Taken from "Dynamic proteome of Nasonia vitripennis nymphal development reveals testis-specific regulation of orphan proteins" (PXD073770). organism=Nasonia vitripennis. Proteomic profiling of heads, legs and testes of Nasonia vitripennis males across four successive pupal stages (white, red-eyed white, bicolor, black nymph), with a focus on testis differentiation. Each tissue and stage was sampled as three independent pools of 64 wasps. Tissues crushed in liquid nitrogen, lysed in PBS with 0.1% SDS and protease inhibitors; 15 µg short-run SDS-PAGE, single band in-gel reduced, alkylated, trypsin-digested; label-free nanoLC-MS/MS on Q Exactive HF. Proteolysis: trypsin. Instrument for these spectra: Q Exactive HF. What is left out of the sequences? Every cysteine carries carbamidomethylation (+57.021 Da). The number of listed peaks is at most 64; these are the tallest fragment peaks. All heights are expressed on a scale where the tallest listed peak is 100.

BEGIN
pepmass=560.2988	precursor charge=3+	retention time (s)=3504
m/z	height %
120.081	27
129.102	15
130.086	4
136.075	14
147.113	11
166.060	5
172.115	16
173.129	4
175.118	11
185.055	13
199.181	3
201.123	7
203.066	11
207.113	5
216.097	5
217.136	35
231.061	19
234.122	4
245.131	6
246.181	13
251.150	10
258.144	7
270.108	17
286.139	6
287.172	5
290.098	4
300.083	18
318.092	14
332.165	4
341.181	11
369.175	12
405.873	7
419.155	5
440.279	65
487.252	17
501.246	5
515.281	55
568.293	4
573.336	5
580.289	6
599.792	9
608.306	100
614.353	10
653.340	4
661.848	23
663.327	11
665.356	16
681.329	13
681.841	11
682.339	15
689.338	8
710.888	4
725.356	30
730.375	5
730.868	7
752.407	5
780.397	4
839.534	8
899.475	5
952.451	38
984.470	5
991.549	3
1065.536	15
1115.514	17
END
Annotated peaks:
129.102  y1-H2O+
130.086  y1-NH3+
136.075  imm Y
147.113  y1+
246.181  y2+
258.144  y5++
270.108  internal PGD
286.139  internal GDL
332.165  b5-H2O++
369.175  internal VPGD
515.281  y5+
580.289  b4+
614.353  y6+
653.340  a5+
663.327  b5-H2O+
681.329  b5+
752.407  a6+
780.397  b6+
899.475  y9+
952.451  b8+
1065.536  b9+
Leading candidate: RPYYTVGDLVPGDVK (0.99)
Modified residues: none | Chemical formula: C77H119N19O23 | Matched intensity: 31% | Bond coverage: 8 of 14 | Order not shown by the fragments: R1-Y4, G7-D8, P11-D13